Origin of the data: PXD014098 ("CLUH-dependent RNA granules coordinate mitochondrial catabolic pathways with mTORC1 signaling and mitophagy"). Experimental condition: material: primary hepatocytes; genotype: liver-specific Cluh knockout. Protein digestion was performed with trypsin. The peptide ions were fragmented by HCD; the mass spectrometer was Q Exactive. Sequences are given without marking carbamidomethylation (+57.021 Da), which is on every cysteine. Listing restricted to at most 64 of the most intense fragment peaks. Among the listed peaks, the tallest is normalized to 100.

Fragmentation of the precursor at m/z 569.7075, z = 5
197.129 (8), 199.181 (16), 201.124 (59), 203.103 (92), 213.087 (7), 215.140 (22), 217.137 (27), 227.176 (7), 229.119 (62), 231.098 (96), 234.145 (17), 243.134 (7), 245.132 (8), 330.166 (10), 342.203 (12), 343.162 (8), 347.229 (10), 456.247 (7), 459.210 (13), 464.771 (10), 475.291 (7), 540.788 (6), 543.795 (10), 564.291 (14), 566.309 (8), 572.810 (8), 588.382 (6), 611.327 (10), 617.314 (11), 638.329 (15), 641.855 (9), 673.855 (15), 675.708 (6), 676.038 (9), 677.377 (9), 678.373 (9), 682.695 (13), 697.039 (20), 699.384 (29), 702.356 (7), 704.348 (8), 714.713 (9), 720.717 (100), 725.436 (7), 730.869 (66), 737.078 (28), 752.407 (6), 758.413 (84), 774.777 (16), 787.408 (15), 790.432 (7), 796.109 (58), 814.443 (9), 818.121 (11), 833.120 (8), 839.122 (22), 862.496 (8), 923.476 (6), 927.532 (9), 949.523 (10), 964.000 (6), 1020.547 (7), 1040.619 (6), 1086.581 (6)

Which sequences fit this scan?
TEVEIIASRPTSTIIM[+15.9949]HSHHLQISK
How sure: 99%

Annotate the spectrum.
234.145 (y2+) | 347.229 (y3+) | 475.291 (y4+) | 725.436 (y6+) | 862.496 (y7+) | 949.523 (y8+) | 1086.581 (y9+) | 543.795 (y9++) | 617.314 (y10++) | 673.855 (y11++) | 697.039 (y18+++) | 720.717 (y19+++) | 758.413 (y20+++) | 796.109 (y21+++) | 839.122 (y22+++) | 231.098 (b2+) | 330.166 (b3+) | 459.210 (b4+) | 641.855 (y11-CH4SO++) | 213.087 (b2-H2O+) | 203.103 (a2+) | 197.129 (internal-TI-H2O) | 199.181 (internal-II-CO) | 201.124 (internal-IS) | 215.140 (internal-TI) | 227.176 (internal-II) | 229.119 (internal-EV) | 243.134 (internal-EI) | 342.203 (internal-VEI)

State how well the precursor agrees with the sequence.
Computed m/z 569.7065, giving +1.7 ppm error.

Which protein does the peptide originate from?
Endoplasmic reticulum aminopeptidase 1 (Erap1, Q9EQH2), residues 69 to 93 (not unique: other genes encoding it, 1).

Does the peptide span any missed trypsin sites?
No, none.

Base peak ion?
m/z 720.717 is labelled y19+++, which refers to the last 19 residues (ASRPTSTIIMHSHHLQISK), charge 3+.